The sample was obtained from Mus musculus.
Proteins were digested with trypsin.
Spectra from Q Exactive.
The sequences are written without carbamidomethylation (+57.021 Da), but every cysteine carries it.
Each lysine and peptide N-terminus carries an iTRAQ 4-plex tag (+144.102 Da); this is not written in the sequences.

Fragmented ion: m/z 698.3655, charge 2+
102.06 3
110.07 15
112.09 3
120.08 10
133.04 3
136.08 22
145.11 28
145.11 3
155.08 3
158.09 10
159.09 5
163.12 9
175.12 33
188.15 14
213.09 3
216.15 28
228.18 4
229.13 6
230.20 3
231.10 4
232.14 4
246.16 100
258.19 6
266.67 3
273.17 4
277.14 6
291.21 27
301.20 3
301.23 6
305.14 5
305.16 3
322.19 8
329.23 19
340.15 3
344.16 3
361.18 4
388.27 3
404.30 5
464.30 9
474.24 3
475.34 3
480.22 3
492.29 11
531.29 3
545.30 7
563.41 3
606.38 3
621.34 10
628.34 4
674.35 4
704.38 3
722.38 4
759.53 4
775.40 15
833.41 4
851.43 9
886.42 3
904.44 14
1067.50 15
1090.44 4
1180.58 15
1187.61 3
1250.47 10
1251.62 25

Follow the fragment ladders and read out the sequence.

Precursor (2+) at m/z 698.3655: neutral mass 1394.716 Da.

y series, read from the C-terminus, beginning at water plus a proton (19.018):
y1 175.12: +156.10 = R
y2 246.16: +71.04 = A
y3 361.18: +115.02 = D
y5 545.30: +184.12 = a gap (could be A + L/I, in either order)
y6 674.35: +129.05 = E
y7 775.40: +101.05 = T
y8 904.44: +129.04 = E
y9 1067.50: +163.06 = Y
y10 1180.58: +113.08 = L/I
Mass difference, last y ion to MH+: 215.14 = A with the terminal +144.10

In the b series, reading runs from the N-terminus and begins at a proton (1.007):
b1 216.15: +215.14 = A with the terminal +144.10
b2 329.23: +113.08 = L/I
b3 492.29: +163.06 = Y
b4 621.34: +129.05 = E
b5 722.38: +101.04 = T
b6 851.43: +129.05 = E

Together the steps give ALYETE[184.12 Da]DAR, with each open stretch written as its mass. Any L could be I.

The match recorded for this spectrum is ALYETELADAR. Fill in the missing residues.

The gap of 184.12 is LA, calculated 184.121.
Whole peptide: calculated 1394.716 Da, measured 1394.716.

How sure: very high
Interpreted peaks: 175.12 is y(1)+ | 246.16 is y(2)+ | 361.18 is y(3)+ | 545.30 is y(5)+ | 674.35 is y(6)+ | 775.40 is y(7)+ | 904.44 is y(8)+ | 1067.50 is y(9)+ | 1180.58 is y(10)+ | 216.15 is b(1)+ | 329.23 is b(2)+ | 492.29 is b(3)+ | 621.34 is b(4)+ | 722.38 is b(5)+ | 851.43 is b(6)+ | 158.09 is y(1)-NH3+ | 229.13 is y(2)-NH3+ | 344.16 is y(3)-NH3+ | 886.42 is y(8)-H2O+ | 704.38 is b(5)-H2O+ | 833.41 is b(6)-H2O+ | 188.15 is a(1)+ | 301.23 is a(2)+ | 464.30 is a(3)+ | 213.09 is internal-ET-H2O | 231.10 is internal-ET | 102.06 is E immonium | 112.09 is R-NH3 immonium | 136.08 is Y immonium | 145.11 is cleaved tag